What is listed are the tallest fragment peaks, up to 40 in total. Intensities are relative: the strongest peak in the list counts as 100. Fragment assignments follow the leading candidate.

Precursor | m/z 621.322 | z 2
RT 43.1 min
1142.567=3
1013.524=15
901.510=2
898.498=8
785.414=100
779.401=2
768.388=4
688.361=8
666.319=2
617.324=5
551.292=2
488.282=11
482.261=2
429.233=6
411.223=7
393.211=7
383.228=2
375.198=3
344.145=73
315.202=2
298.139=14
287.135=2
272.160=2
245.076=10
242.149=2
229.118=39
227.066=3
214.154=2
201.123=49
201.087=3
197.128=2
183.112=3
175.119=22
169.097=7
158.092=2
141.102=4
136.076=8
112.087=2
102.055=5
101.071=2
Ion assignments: y1 at 175.12, y3 at 375.20, y4 at 488.28, y5 at 617.32, y6 at 688.36, y7 at 785.41, y7++ at 393.21, y8 at 898.50, y9 at 1013.52, y10 at 1142.57, b2 at 229.12, b3 at 344.15, y1-NH3 at 158.09, y2-NH3 at 287.14, y7-NH3 at 768.39, a2 at 201.12, int(PA-CO) at 141.10, int(PA) at 169.10, int(AE) at 201.09, int(ED-H2O) at 227.07, int(ED) at 245.08, int(PAE) at 298.14, int(IPAE) at 411.22, int(PAEIA) at 482.26, E immonium at 102.06, R-NH3 immonium at 112.09
Call: VEDIPAEIAER
Match confidence: 99%
Modifications: none; Formula: C53H88N14O20; Theoretical neutral mass: 1240.6299 Da; Share of listed intensity explained: 91%; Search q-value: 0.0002; Organism: Synechococcus elongatus; Neutral mass: 1240.629 Da; Stretches of unproven order: A9-E10

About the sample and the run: The sample derives from Synechococcus elongatus PCC 7942 = FACHB-805. Experimental condition: strain: PCC 7942; material: isolated thylakoid membranes; genotype: wild type; medium: BG11; treatment: growth light (40 µmol photons m-2 s-1); time: 14 days. Digest: trypsin. Instrument = Q Exactive.